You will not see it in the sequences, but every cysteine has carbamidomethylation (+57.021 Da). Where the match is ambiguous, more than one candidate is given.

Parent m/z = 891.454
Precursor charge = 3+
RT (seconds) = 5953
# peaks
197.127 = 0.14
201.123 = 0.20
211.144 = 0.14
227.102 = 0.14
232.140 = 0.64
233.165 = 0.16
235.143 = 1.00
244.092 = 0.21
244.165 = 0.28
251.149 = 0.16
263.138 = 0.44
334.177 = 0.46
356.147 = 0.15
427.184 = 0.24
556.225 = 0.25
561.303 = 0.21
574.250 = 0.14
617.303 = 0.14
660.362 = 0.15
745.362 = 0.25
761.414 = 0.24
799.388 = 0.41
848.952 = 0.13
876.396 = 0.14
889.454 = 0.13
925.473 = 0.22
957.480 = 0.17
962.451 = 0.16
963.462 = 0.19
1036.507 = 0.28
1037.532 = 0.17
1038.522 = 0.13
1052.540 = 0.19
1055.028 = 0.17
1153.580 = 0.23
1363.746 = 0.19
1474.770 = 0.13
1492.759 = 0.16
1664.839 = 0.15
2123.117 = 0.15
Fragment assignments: 232.140 -> y2 +GR, 561.303 -> y5 +TLD, 660.362 -> y6 +V, 761.414 -> y7 +T, 1052.540 -> y10 +GAY, 1153.580 -> y11 +T, 1363.746 -> y13 +PL, 1492.759 -> y14 +Q[Deamidated], 1664.839 -> y16 +GD, 889.454 -> y17++ +I, 1055.028 -> y20++ +PPH, 263.138 -> b2 +YV, 334.177 -> b3 +A, 1474.770 -> y14-H2O, 235.143 -> a2, 201.123 -> TV internal, 211.144 -> PL internal, 227.102 -> Q[Deamidated]P internal, 251.149 -> HI internal, 617.303 -> PPHIGD internal
Possible identities:
1) YVAVMPPHIGDQ[Deamidated]PLTGAYTVTLDGR, 70%
2) YVAVMPPHIGDQPLTGAYTVTLDGR picked at isotope +1, 20%
Protein: Flavin reductase (NADPH) (BLVRB, P30043) | Measured neutral mass: 2671.340 Da

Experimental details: Source species: Homo sapiens. The digesting enzyme was trypsin. Spectra from Q Exactive, fragmentation method HCD.